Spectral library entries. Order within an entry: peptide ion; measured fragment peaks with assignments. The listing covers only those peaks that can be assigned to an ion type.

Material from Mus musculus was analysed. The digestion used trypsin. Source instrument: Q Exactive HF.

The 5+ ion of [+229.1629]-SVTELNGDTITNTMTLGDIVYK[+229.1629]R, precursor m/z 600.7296
136.076 | 17 [Imm-Y] / 175.119 | 27 [y1] / 187.144 | 34 [internal TI-CO] / 197.128 | 9 [internal TI-H2O] / 201.123 | 9 [internal VT] / 215.139 | 10 [internal TI] /
216.098 | 16 [internal TN] / 230.170 | 82 [whole tag] / 317.202 | 25 [b1] / 416.271 | 30 [b2] / 454.300 | 36 [y5++] / 499.307 | 17 [b3-H2O] /
517.318 | 29 [b3] / 540.324 | 22 [y7++] / 596.866 | 26 [y8++] / 618.368 | 7 [a4] / 646.361 | 100 [b4] / 647.390 | 44 [y9++] /
678.414 | 8 [y3-NH3] / 712.910 | 8 [y10++] / 759.444 | 18 [b5] / 862.473 | 7 [y13-NH3++] / 907.592 | 8 [y5] / 1079.639 | 7 [y7]
Match probability: 99%

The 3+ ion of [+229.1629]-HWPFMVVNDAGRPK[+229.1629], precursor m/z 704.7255
120.081 | 6 [Imm-F] / 159.092 | 9 [Imm-W] / 217.134 | 12 [internal PF-CO] / 230.171 | 100 [whole tag] / 245.129 | 17 [internal PF] / 325.685 | 6 [b3++] /
339.235 | 18 [a1] / 367.230 | 44 [b1] / 376.170 | 14 [internal PFM] / 376.276 | 22 [y1] / 379.248 | 17 [y5++] / 399.219 | 6 [b4++] /
431.208 | 4 [internal WPF] / 473.329 | 34 [y2] / 475.238 | 5 [internal PFMV] / 525.315 | 8 [a2] / 553.310 | 19 [b2] / 740.463 | 6 [y5-NH3] /
757.490 | 15 [y5] / 797.430 | 4 [b4] / 928.473 | 4 [b5] / 986.561 | 6 [y7] / 1085.631 | 8 [y8] / 1184.698 | 5 [y9] /
1315.737 | 5 [y10] / 1559.860 | 10 [y12]
Match probability: 99%

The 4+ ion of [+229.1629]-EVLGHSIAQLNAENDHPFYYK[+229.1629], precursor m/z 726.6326
120.081 | 4 [Imm-F] / 173.129 | 8 [internal SI-CO] / 200.103 | 10 [internal AQ] / 201.123 | 6 [internal SI] / 217.134 | 14 [internal PF-CO] / 225.098 | 7 [internal HS] /
230.170 | 28 [whole tag] / 235.119 | 4 [internal HP] / 245.128 | 11 [internal PF] / 331.217 | 5 [a1] / 359.212 | 22 [b1] / 376.275 | 30 [y1] /
383.226 | 39 [b5++] / 408.191 | 5 [internal PFY] / 417.737 | 56 [b6-H2O++] / 426.742 | 57 [b6++] / 430.286 | 8 [a2] / 458.281 | 25 [b2] /
474.279 | 11 [b7-H2O++] / 483.284 | 6 [b7++] / 518.803 | 13 [b8++] / 539.339 | 33 [y2] / 571.365 | 32 [b3] / 582.832 | 8 [b9++] /
628.386 | 100 [b4] / 702.402 | 32 [y3] / 737.450 | 6 [a5] / 765.445 | 7 [b5] / 849.471 | 17 [y4] / 852.477 | 6 [b6] /
946.523 | 57 [y5]
Match probability: 99%

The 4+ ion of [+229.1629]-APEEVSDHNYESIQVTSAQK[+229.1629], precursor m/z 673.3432
136.076 | 7 [Imm-Y] / 230.170 | 100 [whole tag] / 301.207 | 19 [b1] / 376.276 | 66 [y1] / 486.324 | 9 [y2-H2O] / 487.308 | 28 [y2-NH3] /
504.335 | 46 [y2] / 527.304 | 7 [b3] / 547.770 | 29 [b8++] / 557.361 | 14 [y3-H2O] / 575.372 | 24 [y3] / 595.787 | 7 [b9-H2O++] /
604.791 | 58 [b9++] / 656.345 | 18 [b4] / 662.404 | 25 [y4] / 686.323 | 33 [b10++] / 750.844 | 34 [b11++] / 755.415 | 10 [b5] /
763.451 | 18 [y5] / 785.355 | 48 [b12-H2O++] / 794.361 | 16 [b12++] / 957.473 | 37 [b7] / 1094.534 | 6 [b8]
Match probability: 90%

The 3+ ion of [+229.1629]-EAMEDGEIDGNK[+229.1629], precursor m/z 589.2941
173.056 | 5 [internal DG] / 187.071 | 9 [internal GE] / 201.123 | 5 [internal ID-CO] / 229.118 | 4 [internal ID] / 230.170 | 100 [whole tag] / 331.217 | 14 [a1] /
359.212 | 25 [b1] / 376.275 | 46 [y1] / 402.254 | 8 [a2] / 430.250 | 40 [b2] / 473.291 | 6 [y2-NH3] / 490.318 | 11 [y2] /
530.313 | 4 [y3-NH3] / 533.295 | 8 [a3] / 547.340 | 48 [y3] / 561.290 | 34 [b3] / 644.357 | 7 [y4-H2O] / 645.340 | 4 [y4-NH3] /
662.337 | 7 [a4] / 662.366 | 38 [y4] / 690.332 | 23 [b4] / 775.451 | 4 [y5] / 805.359 | 31 [b5] / 862.381 | 29 [b6] /
963.427 | 19 [a7] / 991.423 | 25 [b7]
Match probability: 99%

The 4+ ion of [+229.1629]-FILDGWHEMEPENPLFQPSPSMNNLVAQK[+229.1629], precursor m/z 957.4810
120.081 | 39 [Imm-F] / 157.097 | 8 [internal PS-CO] / 167.082 | 9 [internal PS-H2O] / 183.149 | 17 [internal PL-CO] / 185.092 | 18 [internal PS] / 209.092 | 19 [internal EP-H2O] /
211.144 | 7 [internal PL] / 227.103 | 20 [internal EP] / 230.170 | 80 [whole tag] / 341.146 | 62 [internal PEN] / 376.276 | 48 [y1] / 487.309 | 9 [y2-NH3] /
490.322 | 7 [b2] / 504.335 | 27 [y2] / 527.192 | 17 [internal HEME] / 549.801 | 46 [b7++] / 575.372 | 100 [y3] / 614.322 | 82 [b8++] /
674.441 | 45 [y4] / 679.842 | 20 [b9++] / 718.434 | 45 [b4] / 744.364 | 92 [b10++] / 775.456 | 8 [b5] / 857.411 | 26 [b12++] /
914.432 | 32 [b13++] / 933.538 | 22 [a6] / 961.536 | 29 [b6] / 1015.609 | 7 [y7] / 1098.591 | 8 [b7] / 1358.676 | 18 [b9] /
1487.719 | 26 [b10]
Match probability: 90%